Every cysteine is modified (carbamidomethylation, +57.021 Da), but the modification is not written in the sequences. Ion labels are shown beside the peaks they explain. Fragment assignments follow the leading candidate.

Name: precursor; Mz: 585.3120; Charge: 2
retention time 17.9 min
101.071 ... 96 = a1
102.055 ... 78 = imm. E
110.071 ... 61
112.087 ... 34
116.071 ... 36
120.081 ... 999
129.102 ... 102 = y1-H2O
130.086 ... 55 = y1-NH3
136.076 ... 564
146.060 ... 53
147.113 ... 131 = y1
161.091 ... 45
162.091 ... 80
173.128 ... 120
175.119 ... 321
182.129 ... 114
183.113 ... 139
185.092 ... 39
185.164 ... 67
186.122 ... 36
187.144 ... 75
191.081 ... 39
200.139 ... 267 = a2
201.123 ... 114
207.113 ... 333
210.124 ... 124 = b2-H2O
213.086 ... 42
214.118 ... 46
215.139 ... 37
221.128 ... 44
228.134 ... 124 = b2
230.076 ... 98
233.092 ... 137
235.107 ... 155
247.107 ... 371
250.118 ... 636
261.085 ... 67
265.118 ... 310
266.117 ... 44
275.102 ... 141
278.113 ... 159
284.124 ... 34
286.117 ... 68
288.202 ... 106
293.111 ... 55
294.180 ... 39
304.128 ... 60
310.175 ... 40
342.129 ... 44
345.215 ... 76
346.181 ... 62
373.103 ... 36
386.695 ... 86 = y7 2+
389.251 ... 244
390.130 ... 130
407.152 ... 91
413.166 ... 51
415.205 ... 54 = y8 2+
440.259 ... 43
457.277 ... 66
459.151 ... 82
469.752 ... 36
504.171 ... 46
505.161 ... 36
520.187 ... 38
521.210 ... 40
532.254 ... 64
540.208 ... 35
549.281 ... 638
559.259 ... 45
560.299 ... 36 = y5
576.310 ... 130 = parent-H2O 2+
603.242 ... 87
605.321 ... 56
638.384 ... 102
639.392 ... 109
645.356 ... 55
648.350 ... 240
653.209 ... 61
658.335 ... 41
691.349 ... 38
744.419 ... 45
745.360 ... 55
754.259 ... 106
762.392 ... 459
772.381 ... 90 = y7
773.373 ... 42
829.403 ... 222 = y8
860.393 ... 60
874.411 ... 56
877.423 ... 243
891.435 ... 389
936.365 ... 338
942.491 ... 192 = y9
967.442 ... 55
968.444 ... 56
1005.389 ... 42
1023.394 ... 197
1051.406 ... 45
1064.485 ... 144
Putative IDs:
1. QVIGPDENGLK | probable, 90%
Modifications: none
Molecular formula: C50H84N14O18
Calculated monoisotopic mass: 1168.6088 Da
Precursor error: +0.6 ppm
Backbone bonds with an ion: 5 of 10
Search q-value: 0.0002
Measured neutral mass: 1168.609 Da
Order not shown by the fragments: Q1-V2, P5-D6, E7-L10
Probable co-eluting peptide: NYENVCTLR [z=2] - y1 175.119; b2 278.113; y2 288.202; y3 389.251; b3 407.152; y4 549.281; y5 648.350; y6 762.392; y7 891.435

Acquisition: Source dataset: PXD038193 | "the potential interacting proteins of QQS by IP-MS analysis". The biological source of the sample is Arabidopsis thaliana. The sample: material: anthers; time: flower stage 12-15; genotype: wild type; extract: anti-FLAG immunoprecipitation. The protease here was trypsin. Instrument used: LTQ. Fragmentation used: HCD.